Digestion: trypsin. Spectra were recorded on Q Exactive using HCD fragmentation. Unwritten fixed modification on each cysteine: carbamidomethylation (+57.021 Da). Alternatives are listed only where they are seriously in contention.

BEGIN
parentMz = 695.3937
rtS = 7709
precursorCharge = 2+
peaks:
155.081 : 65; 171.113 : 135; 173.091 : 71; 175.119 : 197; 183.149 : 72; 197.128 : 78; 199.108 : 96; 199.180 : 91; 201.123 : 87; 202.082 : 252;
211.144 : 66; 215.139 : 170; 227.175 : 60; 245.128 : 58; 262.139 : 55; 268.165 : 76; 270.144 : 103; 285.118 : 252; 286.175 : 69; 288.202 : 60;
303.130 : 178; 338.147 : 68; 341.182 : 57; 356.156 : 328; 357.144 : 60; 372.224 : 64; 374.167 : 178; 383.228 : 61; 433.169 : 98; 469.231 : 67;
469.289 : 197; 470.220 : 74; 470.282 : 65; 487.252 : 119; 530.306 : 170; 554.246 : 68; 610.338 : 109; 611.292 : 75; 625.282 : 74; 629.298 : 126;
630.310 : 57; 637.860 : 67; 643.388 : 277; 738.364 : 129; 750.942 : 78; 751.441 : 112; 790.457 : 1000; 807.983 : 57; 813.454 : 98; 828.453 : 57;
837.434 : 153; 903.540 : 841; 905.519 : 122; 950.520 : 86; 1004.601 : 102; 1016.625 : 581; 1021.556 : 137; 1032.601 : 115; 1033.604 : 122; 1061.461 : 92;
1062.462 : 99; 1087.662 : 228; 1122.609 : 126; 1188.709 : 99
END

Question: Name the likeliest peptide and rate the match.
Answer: SNTALIFINQIR - 0.99

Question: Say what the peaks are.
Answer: 790.457 = y6 | 903.540 = y7 | 1016.625 = y8 | 356.156 = b4-H2O | 643.388 = y5 | 202.082 = b2 | 285.118 = b3-H2O | 1087.662 = y9 | 175.119 = y1 | 303.130 = b3 | 374.167 = b4 | 530.306 = y4 | 487.252 = b5 | 1188.709 = y10 | 199.180 = int LI-CO | 268.165 = int TAL-H2O | 470.220 = b5-NH3 | 173.091 = int TA | 286.175 = int TAL | 155.081 = int TA-H2O | 288.202 = y2 | 357.144 = b4-NH3 | 227.175 = int LI

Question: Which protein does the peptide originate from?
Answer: Protein RecA (recA, O67905), residues 187 to 198.